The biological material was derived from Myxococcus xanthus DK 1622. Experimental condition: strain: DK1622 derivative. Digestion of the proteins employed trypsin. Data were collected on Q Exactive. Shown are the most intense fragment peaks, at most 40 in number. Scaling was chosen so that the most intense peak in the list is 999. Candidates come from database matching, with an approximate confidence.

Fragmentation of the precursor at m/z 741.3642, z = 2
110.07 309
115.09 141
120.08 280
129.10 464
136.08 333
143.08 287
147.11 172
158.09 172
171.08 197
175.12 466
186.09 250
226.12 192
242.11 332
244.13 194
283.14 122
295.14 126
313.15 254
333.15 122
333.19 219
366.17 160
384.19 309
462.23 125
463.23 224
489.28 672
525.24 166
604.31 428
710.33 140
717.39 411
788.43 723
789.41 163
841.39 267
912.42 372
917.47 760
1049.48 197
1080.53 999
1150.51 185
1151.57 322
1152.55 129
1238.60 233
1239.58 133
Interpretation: AATSAYEALDGVASR
Est. probability: 0.99
Monoisotopic mass: 1480.7158 Da | Mass error: -1.3 ppm | Share of listed intensity explained: 61% | Bonds covered: 11 of 14 | Observed mass: 1480.714 Da | Residues whose order the peaks leave open: G11-V12, A13-S14
Explained peaks:
110.07 309 unknown
115.09 141 a2
120.08 280 unknown
129.10 464 unknown
136.08 333 imm Y
143.08 287 b2
147.11 172 unknown
158.09 172 y1-NH3
171.08 197 unknown
175.12 466 y1
186.09 250 unknown
226.12 192 b3-H2O
242.11 332 unknown
244.13 194 b3
283.14 122 unknown
295.14 126 unknown
313.15 254 b4-H2O
333.15 122 unknown
333.19 219 y3
366.17 160 unknown
384.19 309 b5-H2O
462.23 125 unknown
463.23 224 unknown
489.28 672 y5
525.24 166 unknown
604.31 428 y6
710.33 140 unknown
717.39 411 y7
788.43 723 y8
789.41 163 unknown
841.39 267 unknown
912.42 372 unknown
917.47 760 y9
1049.48 197 unknown
1080.53 999 y10
1150.51 185 unknown
1151.57 322 y11
1152.55 129 unknown
1238.60 233 y12
1239.58 133 unknown